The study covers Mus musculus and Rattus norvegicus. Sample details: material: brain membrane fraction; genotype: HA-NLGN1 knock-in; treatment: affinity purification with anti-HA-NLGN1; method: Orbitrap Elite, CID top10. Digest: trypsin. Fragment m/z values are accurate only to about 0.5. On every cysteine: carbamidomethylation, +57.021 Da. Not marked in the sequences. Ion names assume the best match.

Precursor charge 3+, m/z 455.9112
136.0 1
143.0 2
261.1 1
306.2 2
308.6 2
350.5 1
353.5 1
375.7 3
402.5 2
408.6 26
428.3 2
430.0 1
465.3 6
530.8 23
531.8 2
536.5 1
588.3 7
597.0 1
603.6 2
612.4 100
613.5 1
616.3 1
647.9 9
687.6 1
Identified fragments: 588.3 y(5); 465.3 y(8)^2; 530.8 y(9)^2; 612.4 y(10)^2; 647.9 y(11)^2; 408.6 y(7)^2 or y(10)^3
Suggested sequence: AAYMNKVELQAK 0.99
Chemical formula: C60H100N16O18S | Calculated mass: 1364.7122 Da | Error: -0.3 ppm | Bonds covered: 5 of 11 | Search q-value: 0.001 | Neutral mass: 1364.712 Da | Cleavage: one end was not made by the enzyme